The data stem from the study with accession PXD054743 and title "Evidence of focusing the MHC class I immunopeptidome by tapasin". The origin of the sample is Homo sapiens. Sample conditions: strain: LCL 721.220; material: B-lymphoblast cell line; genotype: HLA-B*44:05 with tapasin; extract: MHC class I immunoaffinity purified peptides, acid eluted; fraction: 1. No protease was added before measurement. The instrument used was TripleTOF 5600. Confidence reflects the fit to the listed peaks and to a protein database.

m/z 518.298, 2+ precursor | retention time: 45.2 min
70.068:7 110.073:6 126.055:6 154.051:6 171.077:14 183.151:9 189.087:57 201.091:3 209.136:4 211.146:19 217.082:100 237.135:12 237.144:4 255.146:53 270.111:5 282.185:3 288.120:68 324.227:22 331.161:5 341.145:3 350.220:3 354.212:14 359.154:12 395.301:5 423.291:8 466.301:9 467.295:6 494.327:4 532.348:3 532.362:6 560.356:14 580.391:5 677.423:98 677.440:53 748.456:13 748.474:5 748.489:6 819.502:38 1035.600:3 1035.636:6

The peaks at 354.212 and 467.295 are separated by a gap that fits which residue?
They sit 113.083 apart, and that matches leucine or isoleucine (L/I) (residue mass 113.084).

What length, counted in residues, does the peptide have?
Residue count: 10.

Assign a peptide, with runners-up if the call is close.
1. SEAAPLLVHV - 0.99

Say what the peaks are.
70.07 is immonium P, 110.07 is immonium H, 183.15 is internal PL-CO, 189.09 is a2, 211.15 is internal PL, 217.08 is b2, 237.14 is y2-H2O, 255.15 is y2, 270.11 is b3-H2O, 288.12 is b3, 324.23 is internal PLL, 331.16 is a4, 341.15 is b4-H2O, 350.22 is internal LVH, 354.21 is y3, 359.15 is b4, 467.30 is y4, 560.36 is internal PLLVH, 580.39 is y5, 677.44 is y6, 748.47 is y7, 819.50 is y8

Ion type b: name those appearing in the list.
b2, b3 and b4.

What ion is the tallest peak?
That's b2 at m/z 217.082, in other words the first 2 residues (SE), charge 1+.

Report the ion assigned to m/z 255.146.
The ion y2 gives the peak at m/z 255.146; it corresponds to the last 2 residues (HV), charge 1+.

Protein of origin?
Kelch-like protein 6 (KLHL6, Q8WZ60), residues 449 to 458.